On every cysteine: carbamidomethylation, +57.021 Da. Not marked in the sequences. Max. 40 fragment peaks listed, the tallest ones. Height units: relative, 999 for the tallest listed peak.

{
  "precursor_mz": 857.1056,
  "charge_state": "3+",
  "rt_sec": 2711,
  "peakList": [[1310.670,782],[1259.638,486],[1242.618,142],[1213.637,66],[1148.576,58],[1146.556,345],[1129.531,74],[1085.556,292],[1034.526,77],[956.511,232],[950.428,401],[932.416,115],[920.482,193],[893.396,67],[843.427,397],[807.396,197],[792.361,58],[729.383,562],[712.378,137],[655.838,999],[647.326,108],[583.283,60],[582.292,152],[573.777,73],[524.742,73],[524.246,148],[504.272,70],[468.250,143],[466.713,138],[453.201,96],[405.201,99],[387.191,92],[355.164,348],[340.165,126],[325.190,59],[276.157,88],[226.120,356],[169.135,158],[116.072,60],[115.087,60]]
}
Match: NPQPPEETGPVLPQEINPQVEEK, secure, 98%
Modifications: none
Elemental formula: C112H177N29O40
Calculated mass: 2568.2708 Da
Explained intensity: 83%
Taxon: Homo sapiens
Neutral mass: 2568.295 Da
Order taken from the database: N1-Q3, P4-E7, T8-G9, P10-V11, P13-Q14, P18-Q19, E22-K23
Peak annotations:
* 655.84 = y11 2+
* 1310.67 = y11
* 729.38 = y6
* 1259.64 = b12
* 950.43 = b9
* 843.43 = y7
* 226.12 = internal PQ
* 355.16 = internal PQE
* 1146.56 = b11
* 1085.56 = y9
* 956.51 = y8
* 582.29 = internal PQEIN
* 468.25 = internal LPQE
* 1242.62 = b12-NH3
* 712.38 = y12 2+
* 340.17 = b3
* 932.42 = b9-H2O
* 647.33 = y11-NH3 2+
* 405.20 = y3
* 453.20 = internal PPEE
* 387.19 = y3-H2O
* 276.16 = y2
* 1129.53 = b11-NH3
* 504.27 = y4
* 325.19 = internal INP
* 792.36 = b7

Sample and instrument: Source species: Homo sapiens. Protein cleavage by trypsin. Fragmented by HCD.